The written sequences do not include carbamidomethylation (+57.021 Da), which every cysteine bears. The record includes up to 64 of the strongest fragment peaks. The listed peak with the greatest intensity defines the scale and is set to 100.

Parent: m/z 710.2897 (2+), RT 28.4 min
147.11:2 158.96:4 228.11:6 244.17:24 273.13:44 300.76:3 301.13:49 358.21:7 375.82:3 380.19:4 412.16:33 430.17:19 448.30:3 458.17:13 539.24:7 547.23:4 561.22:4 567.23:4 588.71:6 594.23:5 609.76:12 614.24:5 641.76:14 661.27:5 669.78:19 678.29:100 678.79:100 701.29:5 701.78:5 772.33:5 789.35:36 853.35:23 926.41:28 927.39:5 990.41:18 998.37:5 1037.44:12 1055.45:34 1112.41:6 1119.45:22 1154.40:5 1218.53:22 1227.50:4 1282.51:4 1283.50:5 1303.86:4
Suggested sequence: HYEHPNM[Oxidation]DNPK and a sodium ion in place of a proton (+21.982 Da), position not fixed by the fragments
Certainty: 90%
Protein: 2-oxoadipate dioxygenase/decarboxylase (B9G79_07120, A0A1Z3N7B6)
Precursor neutral mass: 1418.565 Da
Annotated peaks:
147.11,y1
244.17,y2
273.13,a2
301.13,b2
358.21,y3
412.16,b3-H2O
430.17,b3
539.24,a4
567.23,b4
588.71,b9++
609.76,y10-CH4SO++
641.76,y10++
678.29,prec-CH4SO++
678.79,prec-CH4SO++ 13C
701.29,prec-H2O++
701.78,prec-H2O++ 13C
789.35,y7-CH4SO
853.35,y7
926.41,y8-CH4SO
990.41,y8
998.37,b8-CH4SO
1055.45,y9-CH4SO
1112.41,b9-CH4SO
1119.45,y9
1282.51,y10

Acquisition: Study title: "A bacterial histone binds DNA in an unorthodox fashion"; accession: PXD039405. Sample conditions: organism: Bdellovibrio bacteriovorus; material: cells; extract: whole cell extract; method: Q Exactive, HCD, 120 min gradient. Protein digestion was performed with trypsin. Peptide fragmentation: HCD.